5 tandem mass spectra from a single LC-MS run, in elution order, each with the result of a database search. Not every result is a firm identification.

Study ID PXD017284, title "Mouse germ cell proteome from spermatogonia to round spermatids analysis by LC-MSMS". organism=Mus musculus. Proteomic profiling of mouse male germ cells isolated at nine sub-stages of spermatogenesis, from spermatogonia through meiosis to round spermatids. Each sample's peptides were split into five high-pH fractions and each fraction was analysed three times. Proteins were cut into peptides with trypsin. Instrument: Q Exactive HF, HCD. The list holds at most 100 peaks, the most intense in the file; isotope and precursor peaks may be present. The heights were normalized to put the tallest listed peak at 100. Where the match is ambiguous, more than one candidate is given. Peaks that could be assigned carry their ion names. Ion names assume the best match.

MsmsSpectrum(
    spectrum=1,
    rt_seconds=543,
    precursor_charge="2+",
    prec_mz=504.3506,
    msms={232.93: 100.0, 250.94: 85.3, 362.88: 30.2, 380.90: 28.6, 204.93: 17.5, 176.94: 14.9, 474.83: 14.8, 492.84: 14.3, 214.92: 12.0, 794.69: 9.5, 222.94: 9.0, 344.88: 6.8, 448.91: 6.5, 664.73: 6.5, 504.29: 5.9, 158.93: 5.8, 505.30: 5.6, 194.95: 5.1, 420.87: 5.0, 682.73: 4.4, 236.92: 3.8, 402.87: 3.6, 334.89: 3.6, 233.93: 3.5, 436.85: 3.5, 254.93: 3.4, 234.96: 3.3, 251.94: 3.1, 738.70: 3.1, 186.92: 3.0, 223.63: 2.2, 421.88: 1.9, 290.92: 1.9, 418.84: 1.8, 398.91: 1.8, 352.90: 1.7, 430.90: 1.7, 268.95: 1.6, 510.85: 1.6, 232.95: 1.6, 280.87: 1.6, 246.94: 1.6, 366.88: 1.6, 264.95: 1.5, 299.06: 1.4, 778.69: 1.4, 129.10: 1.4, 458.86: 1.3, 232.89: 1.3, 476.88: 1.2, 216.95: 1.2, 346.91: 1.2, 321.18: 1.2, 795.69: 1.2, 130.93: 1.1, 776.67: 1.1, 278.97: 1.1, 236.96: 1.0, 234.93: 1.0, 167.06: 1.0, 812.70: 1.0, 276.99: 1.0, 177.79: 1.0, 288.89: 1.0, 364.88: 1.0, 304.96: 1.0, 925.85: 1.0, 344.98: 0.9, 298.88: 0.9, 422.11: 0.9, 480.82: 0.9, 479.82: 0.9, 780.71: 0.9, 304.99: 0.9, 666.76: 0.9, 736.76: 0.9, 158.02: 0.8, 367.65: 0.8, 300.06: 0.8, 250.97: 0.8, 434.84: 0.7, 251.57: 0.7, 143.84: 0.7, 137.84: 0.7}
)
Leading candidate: no confident match

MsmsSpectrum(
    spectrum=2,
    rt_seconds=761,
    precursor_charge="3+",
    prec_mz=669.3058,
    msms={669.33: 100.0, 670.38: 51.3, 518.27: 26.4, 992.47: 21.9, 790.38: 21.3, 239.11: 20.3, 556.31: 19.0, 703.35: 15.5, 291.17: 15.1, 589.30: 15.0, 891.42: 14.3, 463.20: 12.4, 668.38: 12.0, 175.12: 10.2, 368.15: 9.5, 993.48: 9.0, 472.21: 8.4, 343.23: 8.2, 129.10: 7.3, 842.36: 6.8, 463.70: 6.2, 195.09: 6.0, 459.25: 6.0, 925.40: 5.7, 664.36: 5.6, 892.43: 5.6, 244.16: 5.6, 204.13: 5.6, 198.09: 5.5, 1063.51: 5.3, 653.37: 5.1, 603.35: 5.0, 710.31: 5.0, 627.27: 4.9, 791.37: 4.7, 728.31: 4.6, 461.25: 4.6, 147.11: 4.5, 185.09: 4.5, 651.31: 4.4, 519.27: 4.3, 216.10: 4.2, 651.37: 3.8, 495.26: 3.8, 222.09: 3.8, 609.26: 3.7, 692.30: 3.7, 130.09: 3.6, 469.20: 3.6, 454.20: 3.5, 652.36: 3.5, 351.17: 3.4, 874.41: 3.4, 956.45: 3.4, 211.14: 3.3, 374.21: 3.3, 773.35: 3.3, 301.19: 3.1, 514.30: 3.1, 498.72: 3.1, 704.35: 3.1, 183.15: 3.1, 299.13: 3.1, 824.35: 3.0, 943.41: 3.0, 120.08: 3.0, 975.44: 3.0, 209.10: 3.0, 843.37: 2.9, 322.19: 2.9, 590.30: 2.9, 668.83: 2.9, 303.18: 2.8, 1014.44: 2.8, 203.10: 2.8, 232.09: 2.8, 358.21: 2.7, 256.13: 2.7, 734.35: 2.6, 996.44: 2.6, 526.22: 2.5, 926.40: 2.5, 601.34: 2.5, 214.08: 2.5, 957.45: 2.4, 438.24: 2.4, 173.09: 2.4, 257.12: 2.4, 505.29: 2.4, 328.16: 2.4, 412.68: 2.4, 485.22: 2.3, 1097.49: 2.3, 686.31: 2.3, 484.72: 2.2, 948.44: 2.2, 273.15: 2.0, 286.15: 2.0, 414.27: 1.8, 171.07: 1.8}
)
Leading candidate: no peptide assigned

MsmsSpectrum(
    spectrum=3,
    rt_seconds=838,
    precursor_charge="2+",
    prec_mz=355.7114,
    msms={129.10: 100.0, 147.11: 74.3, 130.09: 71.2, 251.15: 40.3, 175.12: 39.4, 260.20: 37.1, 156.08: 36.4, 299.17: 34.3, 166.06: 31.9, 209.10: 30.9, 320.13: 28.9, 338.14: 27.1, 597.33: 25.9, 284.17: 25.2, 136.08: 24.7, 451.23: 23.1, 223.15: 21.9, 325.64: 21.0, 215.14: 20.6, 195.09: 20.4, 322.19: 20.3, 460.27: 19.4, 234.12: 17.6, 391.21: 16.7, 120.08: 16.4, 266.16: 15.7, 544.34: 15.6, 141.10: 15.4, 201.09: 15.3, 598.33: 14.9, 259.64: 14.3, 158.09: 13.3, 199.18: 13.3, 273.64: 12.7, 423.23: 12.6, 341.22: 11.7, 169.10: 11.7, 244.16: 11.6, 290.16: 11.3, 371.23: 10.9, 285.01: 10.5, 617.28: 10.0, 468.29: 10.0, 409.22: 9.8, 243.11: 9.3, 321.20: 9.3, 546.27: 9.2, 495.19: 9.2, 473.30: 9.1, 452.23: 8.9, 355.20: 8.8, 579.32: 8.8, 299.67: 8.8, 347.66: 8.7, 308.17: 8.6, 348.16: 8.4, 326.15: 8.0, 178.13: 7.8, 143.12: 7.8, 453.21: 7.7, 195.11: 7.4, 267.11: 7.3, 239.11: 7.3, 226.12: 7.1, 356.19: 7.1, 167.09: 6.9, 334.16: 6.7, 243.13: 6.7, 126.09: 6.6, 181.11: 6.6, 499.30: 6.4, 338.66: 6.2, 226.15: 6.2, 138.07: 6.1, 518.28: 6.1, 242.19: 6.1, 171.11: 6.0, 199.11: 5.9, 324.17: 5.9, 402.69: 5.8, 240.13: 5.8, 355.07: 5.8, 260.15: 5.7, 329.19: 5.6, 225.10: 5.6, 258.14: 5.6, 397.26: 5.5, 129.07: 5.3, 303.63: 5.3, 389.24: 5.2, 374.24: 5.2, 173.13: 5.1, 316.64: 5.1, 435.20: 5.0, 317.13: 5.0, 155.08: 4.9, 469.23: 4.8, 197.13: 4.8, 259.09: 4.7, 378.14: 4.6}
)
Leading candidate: no reliable match
Several fragments fit a peptide of similar m/z: HGLTHEELK [z=3] - y1 147.11, b2 195.09, y2 260.20, b3 308.17, y3 389.24, b4 409.22, y4 518.28, b5 546.27

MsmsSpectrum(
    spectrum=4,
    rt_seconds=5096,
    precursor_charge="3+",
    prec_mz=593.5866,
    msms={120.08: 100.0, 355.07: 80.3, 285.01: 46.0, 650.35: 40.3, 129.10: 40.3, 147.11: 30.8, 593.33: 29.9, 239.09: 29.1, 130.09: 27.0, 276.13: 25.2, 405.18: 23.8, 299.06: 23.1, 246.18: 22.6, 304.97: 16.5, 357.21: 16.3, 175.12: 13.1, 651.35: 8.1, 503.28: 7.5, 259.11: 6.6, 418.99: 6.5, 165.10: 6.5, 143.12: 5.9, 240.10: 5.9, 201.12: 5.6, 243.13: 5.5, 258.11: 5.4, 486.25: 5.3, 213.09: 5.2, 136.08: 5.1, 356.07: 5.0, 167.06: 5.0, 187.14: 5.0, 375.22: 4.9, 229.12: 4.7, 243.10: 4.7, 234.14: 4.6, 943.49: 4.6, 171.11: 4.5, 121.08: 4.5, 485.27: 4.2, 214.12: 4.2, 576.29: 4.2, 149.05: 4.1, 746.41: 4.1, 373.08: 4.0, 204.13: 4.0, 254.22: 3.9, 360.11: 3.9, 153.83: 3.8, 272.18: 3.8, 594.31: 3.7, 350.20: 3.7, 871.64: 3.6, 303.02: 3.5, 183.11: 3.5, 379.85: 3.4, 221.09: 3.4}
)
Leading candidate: unidentified

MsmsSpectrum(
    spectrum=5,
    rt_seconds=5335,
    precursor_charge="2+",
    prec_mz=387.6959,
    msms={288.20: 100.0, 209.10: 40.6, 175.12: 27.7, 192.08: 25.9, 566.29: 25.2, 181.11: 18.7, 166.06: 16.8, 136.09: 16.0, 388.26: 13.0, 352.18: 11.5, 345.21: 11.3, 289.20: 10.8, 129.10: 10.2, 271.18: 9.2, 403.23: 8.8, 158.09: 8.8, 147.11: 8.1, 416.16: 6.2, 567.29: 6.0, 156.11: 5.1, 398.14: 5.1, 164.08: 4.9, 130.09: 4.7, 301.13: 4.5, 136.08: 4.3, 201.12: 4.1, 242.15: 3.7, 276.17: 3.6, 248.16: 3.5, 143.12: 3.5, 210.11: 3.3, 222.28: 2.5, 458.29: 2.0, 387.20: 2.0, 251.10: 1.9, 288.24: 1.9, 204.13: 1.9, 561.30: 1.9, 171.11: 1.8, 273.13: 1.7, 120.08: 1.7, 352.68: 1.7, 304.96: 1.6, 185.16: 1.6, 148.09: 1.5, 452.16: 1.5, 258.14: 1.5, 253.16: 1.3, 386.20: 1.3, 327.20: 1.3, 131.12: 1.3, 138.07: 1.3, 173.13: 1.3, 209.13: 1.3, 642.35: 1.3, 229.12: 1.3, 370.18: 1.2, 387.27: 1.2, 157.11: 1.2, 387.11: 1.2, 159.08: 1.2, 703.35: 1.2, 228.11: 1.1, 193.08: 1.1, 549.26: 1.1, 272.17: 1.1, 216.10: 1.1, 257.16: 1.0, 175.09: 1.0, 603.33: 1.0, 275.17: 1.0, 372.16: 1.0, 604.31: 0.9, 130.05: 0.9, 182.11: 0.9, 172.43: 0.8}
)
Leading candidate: no confident match